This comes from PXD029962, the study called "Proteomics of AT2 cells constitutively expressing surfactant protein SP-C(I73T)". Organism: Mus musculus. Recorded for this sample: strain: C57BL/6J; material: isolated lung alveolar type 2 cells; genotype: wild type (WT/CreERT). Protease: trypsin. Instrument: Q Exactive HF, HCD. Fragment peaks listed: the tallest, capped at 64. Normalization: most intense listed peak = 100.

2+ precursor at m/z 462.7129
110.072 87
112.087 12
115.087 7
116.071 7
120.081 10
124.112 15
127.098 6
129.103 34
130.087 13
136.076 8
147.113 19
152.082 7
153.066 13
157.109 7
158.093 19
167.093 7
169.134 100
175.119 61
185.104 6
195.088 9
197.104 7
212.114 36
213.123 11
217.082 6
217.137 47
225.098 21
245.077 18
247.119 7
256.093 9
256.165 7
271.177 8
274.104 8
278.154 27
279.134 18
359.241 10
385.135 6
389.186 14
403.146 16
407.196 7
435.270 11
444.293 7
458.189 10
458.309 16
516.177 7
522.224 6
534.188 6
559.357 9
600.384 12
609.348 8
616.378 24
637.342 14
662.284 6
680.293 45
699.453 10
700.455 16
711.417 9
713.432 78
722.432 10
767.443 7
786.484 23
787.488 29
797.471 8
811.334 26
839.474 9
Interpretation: IMGTDEMK - 99%
Modified residues: none
Calculated monoisotopic mass: 923.4092 Da
Share of listed intensity explained: 21%
Source protein: Annexin A8 (Anxa8, O35640)
Organism: Mus musculus
Neutral mass: 923.411 Da
Stretches of unproven order: G3-T4
Ions assigned: y1+ = 147.113, y2+ = 278.154, y3+ = 407.196, y4+ = 522.224, y6+ = 680.293, y7+ = 811.334, y1-H2O+ = 129.103, y1-NH3+ = 130.087, y3-H2O+ = 389.186, y6-H2O+ = 662.284, a2+ = 217.137
Likely also present: HSVGVVIGR/2 at m/z 462.28, with y1+ = 175.119, b2+ = 225.098, y4+ = 444.293, y6+ = 600.384, y7+ = 699.453, y8+ = 786.484